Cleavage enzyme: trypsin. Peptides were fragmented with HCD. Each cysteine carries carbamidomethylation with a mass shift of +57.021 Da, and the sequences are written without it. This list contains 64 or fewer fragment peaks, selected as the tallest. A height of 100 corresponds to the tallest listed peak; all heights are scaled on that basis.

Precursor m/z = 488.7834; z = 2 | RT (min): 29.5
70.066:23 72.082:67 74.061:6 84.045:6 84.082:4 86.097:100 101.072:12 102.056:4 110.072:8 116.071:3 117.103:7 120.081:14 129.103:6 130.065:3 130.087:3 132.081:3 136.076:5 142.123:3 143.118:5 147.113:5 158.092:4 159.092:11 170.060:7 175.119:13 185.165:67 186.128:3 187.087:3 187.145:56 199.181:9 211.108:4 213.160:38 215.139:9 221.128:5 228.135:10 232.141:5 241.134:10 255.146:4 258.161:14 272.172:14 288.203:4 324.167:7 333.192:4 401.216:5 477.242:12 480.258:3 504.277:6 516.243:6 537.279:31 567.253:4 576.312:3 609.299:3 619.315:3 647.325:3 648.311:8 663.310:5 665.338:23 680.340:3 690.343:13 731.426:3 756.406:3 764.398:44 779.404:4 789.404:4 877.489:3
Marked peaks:
ion	m/z
y1	175.119
y2	232.141
y3	333.192
y4	480.258
y5	537.279
y6	665.338
y8	877.489
b2	213.160
y1-17	158.092
y6-18	647.325
y6-17	648.311
y6-18^2	324.167
a2	185.165
VQ internal	228.135
Imm-V	72.082
Imm-T	74.061
Imm-Q-17	84.045
Imm-L/I	86.097
Imm-Q	101.072
Imm-F	120.081
First choice: VIVQGFTGR
Certainty: firm, 99%
Modifications: none | Molecular formula: C44H73N13O12 | Monoisotopic mass: 975.5502 Da | Share of listed intensity explained: 55% | Cleavages seen: 8 of 8 | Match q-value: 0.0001 | Measured neutral mass: 975.552 Da | Order not shown by the fragments: none